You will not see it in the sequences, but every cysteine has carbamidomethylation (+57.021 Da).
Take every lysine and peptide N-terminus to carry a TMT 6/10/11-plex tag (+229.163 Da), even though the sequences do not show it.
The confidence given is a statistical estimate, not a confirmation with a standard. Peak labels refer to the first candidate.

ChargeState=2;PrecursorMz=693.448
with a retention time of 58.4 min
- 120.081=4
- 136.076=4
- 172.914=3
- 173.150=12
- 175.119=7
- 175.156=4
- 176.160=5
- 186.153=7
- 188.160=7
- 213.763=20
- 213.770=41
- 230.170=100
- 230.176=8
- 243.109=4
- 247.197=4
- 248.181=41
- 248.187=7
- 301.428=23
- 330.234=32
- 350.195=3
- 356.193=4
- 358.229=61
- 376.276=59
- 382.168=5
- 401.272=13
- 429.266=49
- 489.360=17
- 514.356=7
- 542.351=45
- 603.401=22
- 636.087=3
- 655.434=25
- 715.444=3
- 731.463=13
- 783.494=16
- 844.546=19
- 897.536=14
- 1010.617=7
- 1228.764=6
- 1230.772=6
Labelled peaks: tag ion at 230.170, internal-QN at 243.109, a1 at 330.234, internal-LQN at 356.193, b1 at 358.229, y1 at 376.276, a2 at 401.272, b2 at 429.266, y2 at 489.360, a3 at 514.356, b3 at 542.351, y3 at 603.401, b4 at 655.434, y4 at 731.463, b5 at 783.494, y5 at 844.546, b6 at 897.536, b7 at 1010.617
Potential peptides:
#1 QALLQNLK [very strong, 99%]
Chemical formula: C57[13C]8H114N14[15N]2O16 | Calculated monoisotopic mass: 1384.8808 Da | Intensity explained: 69% | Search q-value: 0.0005 | Measured neutral mass: 1384.881 Da | Order not shown by the fragments: none

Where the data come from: This sample is of Mus musculus origin. Experimental condition: run type: fraction series; material: hippocampus; time: 12 months of age; extract: RIPA-insoluble fraction (8 M urea, 2% SDS); tmt mix: wild type and N40K transgenic; fraction: 32. Digestion protease: trypsin. Acquisition details: instrument Q Exactive HF, fragmentation HCD.